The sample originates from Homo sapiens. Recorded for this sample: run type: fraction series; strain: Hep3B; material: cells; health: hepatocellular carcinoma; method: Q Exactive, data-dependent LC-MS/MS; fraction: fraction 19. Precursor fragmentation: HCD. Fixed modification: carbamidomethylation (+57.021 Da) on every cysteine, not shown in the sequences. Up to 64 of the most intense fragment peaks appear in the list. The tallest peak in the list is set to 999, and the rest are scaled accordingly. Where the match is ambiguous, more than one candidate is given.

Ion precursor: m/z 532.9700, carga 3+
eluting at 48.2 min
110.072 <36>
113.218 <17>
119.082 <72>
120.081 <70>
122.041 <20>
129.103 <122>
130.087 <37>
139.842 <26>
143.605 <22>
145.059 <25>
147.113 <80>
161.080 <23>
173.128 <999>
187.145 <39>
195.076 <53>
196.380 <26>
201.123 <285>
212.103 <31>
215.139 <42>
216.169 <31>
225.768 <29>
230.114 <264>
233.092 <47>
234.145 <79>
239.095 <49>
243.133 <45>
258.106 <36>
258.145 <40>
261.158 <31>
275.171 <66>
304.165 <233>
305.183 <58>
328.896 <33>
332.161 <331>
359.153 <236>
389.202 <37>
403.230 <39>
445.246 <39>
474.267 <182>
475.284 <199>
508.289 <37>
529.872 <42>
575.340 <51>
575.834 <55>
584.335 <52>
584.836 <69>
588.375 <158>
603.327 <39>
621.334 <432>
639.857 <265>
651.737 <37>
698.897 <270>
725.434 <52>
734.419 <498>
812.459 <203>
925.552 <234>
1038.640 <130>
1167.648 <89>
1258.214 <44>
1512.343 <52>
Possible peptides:
1) SLTQEILSHLGLASK (99%)
Chemical formula: C70H121N19O23 | Calculated monoisotopic mass: 1595.8883 Da | Precursor mass error: -0.1 ppm | Bonds covered: 11 of 14 | Protein's organism: Homo sapiens | Precursor neutral mass: 1595.888 Da | Stretches of unproven order: S1-L2, T3-Q4, G11-L12
What each peak is:
  147.11 y1
  234.15 y2
  305.18 y3
  475.28 y5
  588.38 y6
  725.43 y7
  812.46 y8
  925.55 y9
  1038.64 y10
  584.34 y11(2+)
  698.90 y13(2+)
  201.12 b2
  129.10 y1-H2O
  130.09 y1-NH3
  575.34 y11-H2O(2+)
  575.83 y11-NH3(2+)
  639.86 y12-NH3(2+)
  173.13 a2
  187.15 internal LT-CO
  212.10 internal TQ-H2O
  215.14 internal LT
  230.11 internal TQ
  243.13 internal EI
  110.07 immonium H
  584.84 y11(2+) iso1